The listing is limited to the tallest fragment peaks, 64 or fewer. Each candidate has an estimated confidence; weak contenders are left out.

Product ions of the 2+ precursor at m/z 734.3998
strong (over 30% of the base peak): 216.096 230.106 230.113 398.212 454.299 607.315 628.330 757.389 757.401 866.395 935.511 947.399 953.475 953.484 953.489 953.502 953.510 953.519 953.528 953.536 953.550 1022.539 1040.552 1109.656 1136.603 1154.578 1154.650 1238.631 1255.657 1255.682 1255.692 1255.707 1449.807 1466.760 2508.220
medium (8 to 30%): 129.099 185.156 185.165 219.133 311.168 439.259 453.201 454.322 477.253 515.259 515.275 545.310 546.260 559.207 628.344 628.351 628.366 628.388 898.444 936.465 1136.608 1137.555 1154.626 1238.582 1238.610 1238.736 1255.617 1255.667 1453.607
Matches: {"VLTNSPVELREPN": "99%"}
Molecular formula: C63H106N18O22 | Calculated monoisotopic mass: 1466.7729 Da | Error: +8.3 ppm | Matched intensity: 38% | Bond coverage: 9 of 12 | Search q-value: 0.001 | Protein match: HLA class II histocompatibility antigen, DR alpha chain (HLA-DRA, P01903) | Precursor neutral mass: 1466.785 Da | Residues whose order the peaks leave open: V1-L2, P6-V7, P12-N13
Explained peaks: 230.113 [y2], 515.259 [y4], 628.344 [y5], 757.389 [y6], 953.502 [y8], 477.253 [y8 2+], 1040.552 [y9], 1154.578 [y10], 1255.617 [y11], 628.330 [y11 2+], 515.275 [b5], 953.528 [b9], 1109.656 [b10], 1238.631 [b11], 936.465 [y8-NH3], 1022.539 [y9-H2O], 1136.603 [y10-H2O], 1137.555 [y10-NH3], 1238.610 [y11-NH3], 935.511 [b9-H2O], 185.165 [a2], 439.259 [int. PVEL]

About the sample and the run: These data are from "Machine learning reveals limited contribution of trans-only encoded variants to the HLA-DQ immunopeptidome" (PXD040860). Organism(s): Homo sapiens. Sample conditions: run type: fraction series; strain: IHW09013; material: HLA-homozygous B lymphoblastoid cells; medium: RPMI with 15% fetal bovine serum and sodium pyruvate; extract: HLA-DQ-bound peptides (SPVL3 antibody affinity eluate); fraction: RP-HPLC fraction 19. These are peptides measured without any protease digest. Note that the instrument was TripleTOF 5600.